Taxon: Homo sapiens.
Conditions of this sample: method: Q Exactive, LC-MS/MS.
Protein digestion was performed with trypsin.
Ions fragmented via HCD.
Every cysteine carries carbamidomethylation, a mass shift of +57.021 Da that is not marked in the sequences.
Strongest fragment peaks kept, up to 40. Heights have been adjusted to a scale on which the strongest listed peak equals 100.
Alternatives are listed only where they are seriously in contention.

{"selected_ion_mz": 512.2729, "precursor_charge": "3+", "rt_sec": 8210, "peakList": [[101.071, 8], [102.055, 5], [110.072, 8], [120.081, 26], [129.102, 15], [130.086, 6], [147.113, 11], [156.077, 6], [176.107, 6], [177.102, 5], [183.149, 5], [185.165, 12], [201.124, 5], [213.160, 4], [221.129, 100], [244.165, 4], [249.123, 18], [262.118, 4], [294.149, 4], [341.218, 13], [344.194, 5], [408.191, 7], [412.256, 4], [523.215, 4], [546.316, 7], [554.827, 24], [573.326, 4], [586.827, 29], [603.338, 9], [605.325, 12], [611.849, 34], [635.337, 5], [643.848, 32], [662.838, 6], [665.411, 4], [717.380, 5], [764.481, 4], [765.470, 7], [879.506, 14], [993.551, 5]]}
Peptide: TFNPIRAIVDNM[+15.9949]K
Estimated probability: 99%
Share of listed intensity explained: 71% | Bond coverage: 7 of 12 | Organism: Homo sapiens | Measured neutral mass: 1533.797 Da | Residues whose order the peaks leave open: P4-V9
Ion assignments:
147.113 y1
294.149 y2
408.191 y3
523.215 y4
586.827 y10^2
643.848 y11^2
717.380 y12^2
249.123 b2
129.102 y1-H2O
130.086 y1-NH3
344.194 y3-CH4SO
554.827 y10-CH4SO^2
611.849 y11-CH4SO^2
635.337 y11-NH3^2
221.129 a2
185.165 internal-IV-CO
213.160 internal-IV
262.118 internal-FN
120.081 Imm-F